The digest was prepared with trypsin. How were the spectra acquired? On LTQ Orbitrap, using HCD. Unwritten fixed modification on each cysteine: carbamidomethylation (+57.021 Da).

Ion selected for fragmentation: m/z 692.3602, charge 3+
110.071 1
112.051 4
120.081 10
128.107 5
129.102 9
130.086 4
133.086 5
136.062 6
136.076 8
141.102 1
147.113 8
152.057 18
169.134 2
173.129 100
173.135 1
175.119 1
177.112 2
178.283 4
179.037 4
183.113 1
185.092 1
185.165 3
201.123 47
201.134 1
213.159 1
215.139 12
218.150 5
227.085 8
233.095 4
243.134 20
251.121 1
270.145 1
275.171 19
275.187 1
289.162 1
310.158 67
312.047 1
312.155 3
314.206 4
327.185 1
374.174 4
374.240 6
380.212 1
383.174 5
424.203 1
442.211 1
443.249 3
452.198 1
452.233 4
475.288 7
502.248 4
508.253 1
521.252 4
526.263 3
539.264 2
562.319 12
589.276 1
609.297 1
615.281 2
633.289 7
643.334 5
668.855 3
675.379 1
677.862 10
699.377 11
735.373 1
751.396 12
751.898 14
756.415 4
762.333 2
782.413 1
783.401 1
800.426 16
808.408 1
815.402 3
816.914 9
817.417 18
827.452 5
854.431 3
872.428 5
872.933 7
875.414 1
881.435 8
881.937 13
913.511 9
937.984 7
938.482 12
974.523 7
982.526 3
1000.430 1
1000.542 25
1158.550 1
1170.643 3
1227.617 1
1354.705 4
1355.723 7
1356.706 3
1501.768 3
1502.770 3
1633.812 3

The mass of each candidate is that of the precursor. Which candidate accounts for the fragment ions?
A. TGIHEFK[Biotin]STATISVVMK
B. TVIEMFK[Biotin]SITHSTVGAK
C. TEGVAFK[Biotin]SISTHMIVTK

TVIEMFK[Biotin]SITHSTVGAK (B).

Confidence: 90%
Peak assignments: {"imm(H)": 110.071, "imm(F)": 120.081, "y1-H2O": 129.102, "y1-NH3": 130.086, "y1": 147.113, "a2": 173.129, "b2-H2O": 183.113, "int VI-CO": 185.165, "b2": 201.123, "int VI": 213.159, "int IT": 215.139, "y2": 218.150, "int IE": 243.134, "y3": 275.171, "b3": 314.206, "int IEM": 374.174, "y4": 374.240, "int K[Biotin]S-H2O": 424.203, "int K[Biotin]S": 442.211, "b4": 443.249, "y5": 475.288, "int FK[Biotin]": 502.248, "y6": 562.319, "int FK[Biotin]S": 589.276, "int MFK[Biotin]": 633.289, "y11-H2O++": 668.855, "y11++": 677.862, "y7": 699.377, "y12++": 751.396, "y12++ isotope": 751.898, "int EMFK[Biotin]": 762.333, "y8-H2O": 782.413, "y8-NH3": 783.401, "y8": 800.426, "y13-NH3++": 808.408, "y13++": 816.914, "y13++ isotope": 817.417, "y14-H2O++": 872.428, "y14-H2O++ isotope": 872.933, "y14++": 881.435, "y14++ isotope": 881.937, "y9": 913.511, "y15++": 937.984, "y15++ isotope": 938.482, "y10-H2O": 982.526, "y10": 1000.542, "y11": 1354.705}